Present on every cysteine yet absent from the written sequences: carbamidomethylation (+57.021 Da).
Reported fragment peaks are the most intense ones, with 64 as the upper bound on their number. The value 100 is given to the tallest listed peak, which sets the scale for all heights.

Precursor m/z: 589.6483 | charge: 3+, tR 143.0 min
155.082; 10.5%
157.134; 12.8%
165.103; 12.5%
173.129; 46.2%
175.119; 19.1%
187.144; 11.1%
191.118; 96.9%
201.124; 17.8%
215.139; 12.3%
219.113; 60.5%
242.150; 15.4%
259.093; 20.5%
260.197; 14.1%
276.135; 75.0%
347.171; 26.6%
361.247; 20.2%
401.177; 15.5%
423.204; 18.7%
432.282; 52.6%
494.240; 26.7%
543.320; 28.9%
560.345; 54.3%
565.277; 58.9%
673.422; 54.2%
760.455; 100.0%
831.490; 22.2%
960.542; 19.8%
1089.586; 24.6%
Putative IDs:
1. AFFQAIEEASLQATLK (prob. 99%)
PTMs: none
Share of listed intensity explained: 93%
Cleavages seen: 12 of 15
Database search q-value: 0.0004
From protein: Uncharacterized protein (THAPSDRAFT_20603, B8BSY9)
Residues: 173-188
Stretches of unproven order: A1-F2, F3-Q4, L15-K16
Ions assigned: {"173.129": "internal SL-CO", "187.144": "internal TL-CO", "191.118": "a2", "201.124": "internal SL", "215.139": "internal TL", "219.113": "b2", "242.150": "internal LQ", "259.093": "internal EE", "260.197": "y2", "276.135": "internal FQ", "347.171": "internal FQA", "361.247": "y3", "423.204": "internal FFQ", "432.282": "y4", "494.240": "b4", "543.320": "y5-NH3", "560.345": "y5", "565.277": "b5", "673.422": "y6", "760.455": "y7", "831.490": "y8", "960.542": "y9", "1089.586": "y10"}

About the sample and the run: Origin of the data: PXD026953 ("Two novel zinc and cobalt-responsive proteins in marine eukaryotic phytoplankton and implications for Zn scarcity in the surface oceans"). Conditions of this sample: organism: Thalassiosira pseudonana; strain: CCMP1335; material: whole cells; treatment: cobalt added (no zinc); time: log phase; medium: EDTA-buffered trace metal seawater medium. Digested with trypsin. Instrument: Q Exactive.